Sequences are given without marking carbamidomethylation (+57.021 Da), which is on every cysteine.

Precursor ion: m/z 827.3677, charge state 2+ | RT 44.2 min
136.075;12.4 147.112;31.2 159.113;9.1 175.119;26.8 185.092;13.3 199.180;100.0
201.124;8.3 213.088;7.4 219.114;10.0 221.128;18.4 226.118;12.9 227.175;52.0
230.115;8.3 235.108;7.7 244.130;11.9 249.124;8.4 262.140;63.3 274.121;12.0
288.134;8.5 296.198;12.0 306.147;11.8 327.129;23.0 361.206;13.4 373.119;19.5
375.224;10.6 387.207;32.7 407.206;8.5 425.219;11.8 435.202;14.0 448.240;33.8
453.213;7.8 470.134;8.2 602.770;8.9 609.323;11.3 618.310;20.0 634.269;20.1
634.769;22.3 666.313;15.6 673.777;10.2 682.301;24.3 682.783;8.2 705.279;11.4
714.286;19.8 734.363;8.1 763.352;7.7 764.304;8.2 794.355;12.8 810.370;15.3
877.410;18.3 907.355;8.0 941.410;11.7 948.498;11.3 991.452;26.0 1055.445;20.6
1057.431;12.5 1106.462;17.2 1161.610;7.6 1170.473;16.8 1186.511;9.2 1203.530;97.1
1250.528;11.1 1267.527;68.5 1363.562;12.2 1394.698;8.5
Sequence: LLCPDNMQSM[Oxidation]SVDK [80%]; alternatively LLCPDNM[Oxidation]QSMSVDK [20%]
The doubt is over which residue is modified.
Matched peaks (best match): y1 (147.112); y2 (262.140); y3 (361.206); y4 (448.240); y6 (682.301); y7 (810.370); y8 (941.410); y9 (1055.445); y10 (1170.473); y11 (1267.527); y11^2+ (634.269); y12^2+ (714.286); b2 (227.175); b3 (387.207); y2-H2O (244.130); y6-CH4SO (618.310); y8-CH4SO (877.410); y9-CH4SO (991.452); y11-CH4SO (1203.530); y12-CH4SO (1363.562); y12-H2O^2+ (705.279); a2 (199.180); int PD-CO (185.092); int PD (213.088); int LC (274.121); int PDN (327.129); int CPD (373.119); y11^2+ 13C (634.769)

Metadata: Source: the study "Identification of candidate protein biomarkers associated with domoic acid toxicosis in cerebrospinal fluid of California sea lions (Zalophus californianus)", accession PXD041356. Organism(s): Zalophus californianus. The sample: material: cerebrospinal fluid; setting: stranded animals in rehabilitation, collected post-mortem. Digestion: trypsin. The instrument used was Orbitrap Fusion Lumos.